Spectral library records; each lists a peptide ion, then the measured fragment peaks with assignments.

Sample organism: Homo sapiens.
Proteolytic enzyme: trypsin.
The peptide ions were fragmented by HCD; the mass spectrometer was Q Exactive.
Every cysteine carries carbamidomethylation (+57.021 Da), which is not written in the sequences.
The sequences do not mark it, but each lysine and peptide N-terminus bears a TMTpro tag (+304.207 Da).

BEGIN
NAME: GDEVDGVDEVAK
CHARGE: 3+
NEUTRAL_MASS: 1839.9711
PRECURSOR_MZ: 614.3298
mz	I	ion
102.055	148	immonium E
110.072	403
120.081	162
136.076	157
141.102	78
161.793	69
169.097	105
175.119	150
185.056	89
215.103	105	int. VD
217.082	127	int. DE-CO
226.118	114
230.170	255
232.177	72
233.180	243
240.134	102
245.077	306	int. DE
272.124	193	int. VDG
305.214	298	whole tag
321.209	111
323.224	159
342.129	85
387.151	81	int. DGVD
388.288	168
418.299	116
451.320	933	y1
477.263	274	b2
521.355	73
522.357	1000	y2
564.402	97
578.311	94	a3
606.305	759	b3
621.425	163	y3
677.374	88	a4
705.374	352	b4
820.401	323	b5
877.423	736	b6
976.489	89	b7
1065.648	83
1091.520	105	b8
END
Estimated probability: 0.99

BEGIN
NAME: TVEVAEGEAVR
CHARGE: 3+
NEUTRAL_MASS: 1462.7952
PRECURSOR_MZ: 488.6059
mz	I	ion
102.055	306	immonium E
142.098	36
143.118	88	int. VA-CO
158.093	81	y1-NH3
169.061	36	int. EG-H2O
171.113	69	int. VA
173.092	91	int. AE-CO
175.119	308	y1
187.071	90	int. EG
201.087	127	int. AE
230.170	37
257.161	69	y2-NH3
258.109	139	int. AEG
274.187	63	y2
298.103	59	int. EGE-H2O
305.214	45	whole tag
316.114	35	int. EGE
321.209	134
328.198	50	y3-NH3
345.225	212	y3
362.236	43
369.141	56
378.267	45	a1
387.151	38	int. AEGE
388.252	78
406.262	374	b1
474.268	60	y4
477.336	72	a2
505.331	399	b2
531.289	501	y5
606.378	140	a3
633.370	50
634.373	1000	b3
642.321	80	y6-H2O
660.331	309	y6
705.448	43	a4
731.369	323	y7
733.441	170	b4
804.479	37	b5
830.436	60	y8
END
Estimated probability: 0.99

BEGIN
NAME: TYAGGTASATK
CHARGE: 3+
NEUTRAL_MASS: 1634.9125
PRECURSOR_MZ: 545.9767
mz	I	ion
113.071	115
136.075	147	immonium Y
141.066	201	int. GT-H2O
145.097	97	int. TA-CO
159.076	214	int. GT
170.092	119
173.092	83	int. TA
184.108	82
198.087	403
230.170	171
242.113	113
269.124	87
305.214	179	whole tag
320.684	298
349.195	189
388.287	86
405.227	176
406.261	460	b1
419.224	142
428.229	84
440.745	238
451.319	755	y1
489.253	120
541.330	117	a2
551.314	112	b2-H2O
552.366	947	y2
562.351	83
569.324	1000	b2
605.393	120	y3-H2O
612.366	110	a3
623.403	267	y3
640.361	831	b3
692.425	120	y4-H2O
697.383	521	b4
710.435	299	y4
754.404	807	b5
811.421	88
827.456	89	a6
837.441	358	b6-H2O
855.452	211	b6
END
Estimated probability: 0.99

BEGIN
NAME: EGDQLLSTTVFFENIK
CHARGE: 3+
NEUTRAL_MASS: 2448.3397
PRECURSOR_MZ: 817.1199
mz	I	ion
101.071	130	immonium Q
110.071	105
120.081	412	immonium F
136.076	148
175.119	69
185.092	100
201.123	123	int. LS
230.170	127
254.113	168
267.149	119
277.118	71	int. FE
305.214	139	whole tag
339.239	81
367.233	80
367.685	177
388.287	86
424.227	393
434.256	109	b1
451.320	906	y1
480.770	226
524.286	215
564.404	222	y2
590.346	209
600.346	109
606.306	264	b3
607.322	192
616.328	87
623.332	81
678.446	219	y3
689.414	104
734.364	1000	b4
807.489	158	y4
819.452	87	a5
847.447	934	b5
954.556	123	y5
960.531	341	b6
1021.531	129
1047.565	87	b7
1101.626	124	y6
1231.652	93	b9-H2O
END
Estimated probability: 0.99

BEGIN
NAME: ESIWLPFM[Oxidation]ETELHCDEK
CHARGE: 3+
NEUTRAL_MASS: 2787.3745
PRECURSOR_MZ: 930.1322
mz	I	ion
110.072	777	immonium H
120.081	98	immonium F
136.076	67
159.092	338	immonium W
212.103	72
217.133	153	int. PF-CO
230.170	191
233.180	137
245.128	141	int. PF
251.150	90	int. LH
298.096	71	int. HC
305.214	210	whole tag
328.165	110
388.288	82
392.164	174	int. PFM[Oxidation]
434.257	327	b1
451.320	381	y1
457.208	78
496.743	209	y5++
521.207	104	int. PFM[Oxidation]E
521.289	473	b2
525.230	91
580.362	276	y2
606.378	247	a3
616.362	135	b3-H2O
634.373	885	b3
687.298	73
695.389	264	y3
776.462	70
792.457	238	a4
804.479	75
819.451	72
820.452	1000	b4
855.420	497	y4
896.429	74
905.543	100	a5
933.536	992	b5
992.478	358	y5
1105.564	106	y6
1791.857	99	y12-CH4SO
END
Estimated probability: 0.99

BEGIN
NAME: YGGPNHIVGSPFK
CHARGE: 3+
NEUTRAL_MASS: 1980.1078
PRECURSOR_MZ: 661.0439
mz	I	ion
110.072	1000	immonium H
175.156	19
185.165	19
190.061	17
212.103	33	int. PN
217.134	16
223.155	34	int. HI-CO
230.170	64
233.180	23
251.150	18	int. HI
305.214	65	whole tag
321.209	21
340.251	75
374.701	18
388.288	32
440.283	27	a1
442.738	43
443.230	210
451.320	177	y1
451.744	300
456.736	17	b6-H2O++
457.228	47	b6-NH3++
465.741	294	b6++
468.278	83	b1
508.286	32
522.284	30	b7++
525.300	58	b2
579.378	19
582.321	209	b3
598.388	50	y2
695.441	195	y3
696.397	17
765.421	76	a5
782.474	40	y4
792.413	31
793.416	620	b5
839.494	86	y5
902.481	25	a6
930.475	41	b6
938.563	69	y6
END
Estimated probability: 0.99